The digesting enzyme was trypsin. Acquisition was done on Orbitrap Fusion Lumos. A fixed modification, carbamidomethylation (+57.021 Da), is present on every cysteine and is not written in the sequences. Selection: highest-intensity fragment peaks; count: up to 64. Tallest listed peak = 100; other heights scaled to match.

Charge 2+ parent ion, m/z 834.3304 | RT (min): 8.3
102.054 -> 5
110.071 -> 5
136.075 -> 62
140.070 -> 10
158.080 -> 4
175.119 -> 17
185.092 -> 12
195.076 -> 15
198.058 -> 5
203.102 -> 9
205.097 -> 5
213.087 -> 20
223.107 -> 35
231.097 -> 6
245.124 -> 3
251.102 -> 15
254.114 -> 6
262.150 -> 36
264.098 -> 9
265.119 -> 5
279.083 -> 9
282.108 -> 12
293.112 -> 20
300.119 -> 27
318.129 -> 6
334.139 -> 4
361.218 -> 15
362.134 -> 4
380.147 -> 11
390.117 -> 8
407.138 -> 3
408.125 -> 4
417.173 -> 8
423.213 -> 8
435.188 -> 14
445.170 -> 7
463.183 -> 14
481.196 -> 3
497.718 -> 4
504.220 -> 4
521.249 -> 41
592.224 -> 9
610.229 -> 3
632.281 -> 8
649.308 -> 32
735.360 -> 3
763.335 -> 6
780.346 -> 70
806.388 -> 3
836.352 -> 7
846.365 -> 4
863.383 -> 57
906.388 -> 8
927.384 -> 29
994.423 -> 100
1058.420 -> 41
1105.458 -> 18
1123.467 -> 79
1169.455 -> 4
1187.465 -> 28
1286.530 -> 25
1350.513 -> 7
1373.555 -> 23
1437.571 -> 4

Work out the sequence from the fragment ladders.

Given a precursor m/z of 834.3304 and a charge of 2+, the neutral mass equals 1666.646 Da.

y series read C-terminus first; origin at water plus a proton (19.018):
y1 175.119: +156.101 = R
y2 262.150: +87.031 = S
y3 361.218: +99.068 = V
y4 521.249: +160.031 = C(+57.02)
y5 649.308: +128.059 = Q
y6 780.346: +131.038 = M
y7 927.384: +147.038 = M(+15.99)
y8 1058.420: +131.036 = M
y9 1187.465: +129.045 = E
y10 1350.513: +163.048 = Y
MH+ minus the last y ion: 317.14 = an unassigned stretch

b series read N-terminus first; origin at a proton (1.007):
b2 231.097: +230.090 = a gap (could be E + T, or M + V, in either order)
b3 318.129: +87.032 = S
b4 481.196: +163.067 = Y
b5 610.229: +129.033 = E

Partial sequence: [gap 230.090]SYEMM(ox)MQCVSR.

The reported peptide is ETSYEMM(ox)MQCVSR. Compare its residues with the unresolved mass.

ET weighs 230.090, for the gap of 230.090.
Peptide mass: 1666.646 Da (calculated).

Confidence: very high, 98%
Ions assigned: 175.119 = y1 +R; 262.150 = y2 +S; 361.218 = y3 +V; 521.249 = y4 +C; 649.308 = y5 +Q; 780.346 = y6 +M; 927.384 = y7 +M(ox); 1058.420 = y8 +M; 1187.465 = y9 +E; 1350.513 = y10 +Y; 1437.571 = y11 +S; 231.097 = b2 +ET; 318.129 = b3 +S; 481.196 = b4 +Y; 610.229 = b5 +E; 245.124 = y2-17; 504.220 = y4-17; 632.281 = y5-17; 863.383 = y7-64; 994.423 = y8-64; 1123.467 = y9-64; 1169.455 = y9-18; 1286.530 = y10-64; 1373.555 = y11-64; 213.087 = b2-18; 300.119 = b3-18; 463.183 = b4-18; 592.224 = b5-18; 102.054 = a1; 203.102 = a2; 223.107 = SY-28 internal; 251.102 = SY internal; 265.119 = YE-28 internal; 279.083 = MM(ox) internal; 293.112 = YE internal; 362.134 = SYE-18 internal; 380.147 = SYE internal; 390.117 = EMM(ox)-18 internal; 407.138 = M(ox)MQ internal; 408.125 = EMM(ox) internal; 136.075 = imm Y